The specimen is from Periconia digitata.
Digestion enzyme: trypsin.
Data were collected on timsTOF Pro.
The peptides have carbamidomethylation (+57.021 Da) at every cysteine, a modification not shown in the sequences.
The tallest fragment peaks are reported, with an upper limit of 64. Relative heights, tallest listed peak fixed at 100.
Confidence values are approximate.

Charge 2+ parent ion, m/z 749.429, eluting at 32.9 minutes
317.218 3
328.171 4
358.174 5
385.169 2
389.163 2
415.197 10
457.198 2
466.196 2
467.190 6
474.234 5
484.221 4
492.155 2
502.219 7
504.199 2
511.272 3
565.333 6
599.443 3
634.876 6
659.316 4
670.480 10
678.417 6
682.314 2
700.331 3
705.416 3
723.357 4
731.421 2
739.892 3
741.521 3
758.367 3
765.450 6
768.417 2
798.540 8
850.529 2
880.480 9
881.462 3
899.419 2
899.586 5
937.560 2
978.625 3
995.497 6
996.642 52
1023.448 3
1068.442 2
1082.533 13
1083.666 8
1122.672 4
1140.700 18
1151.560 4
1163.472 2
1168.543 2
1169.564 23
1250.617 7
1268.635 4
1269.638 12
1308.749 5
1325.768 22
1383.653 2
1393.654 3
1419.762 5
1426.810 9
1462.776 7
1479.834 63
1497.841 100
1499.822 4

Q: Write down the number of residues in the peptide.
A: Residue count: 16.

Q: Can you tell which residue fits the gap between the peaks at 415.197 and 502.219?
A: Observed 87.022, residue mass 87.032, matched to serine (S).

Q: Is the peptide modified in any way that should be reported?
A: No, there is none to report.

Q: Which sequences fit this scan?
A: ATGQGSPTGAALLLLK
Posterior probability: 99%

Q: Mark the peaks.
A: 599.443 [y5], 670.480 [y6 +A], 741.521 [y7 +A], 798.540 [y8 +G], 899.586 [y9 +T], 996.642 [y10 +P], 1083.666 [y11 +S], 1140.700 [y12 +G], 634.876 [y13^2+ +Q], 1325.768 [y14 +G], 1426.810 [y15 +T], 358.174 [b4], 415.197 [b5 +G], 502.219 [b6 +S], 700.331 [b8 +PT], 899.419 [b11 +GAA], 978.625 [y10-18], 1122.672 [y12-18], 1308.749 [y14-17], 484.221 [b6-18], 682.314 [b8-18]
Probable second peptide in the scan: LDVSSDDSIFTAVK/2 at m/z 748.87, with 317.218 [y3], 565.333 [y5], 678.417 [y6], 765.450 [y7], 995.497 [y9], 1082.533 [y10], 1169.564 [y11], 1268.635 [y12], 1383.653 [y13]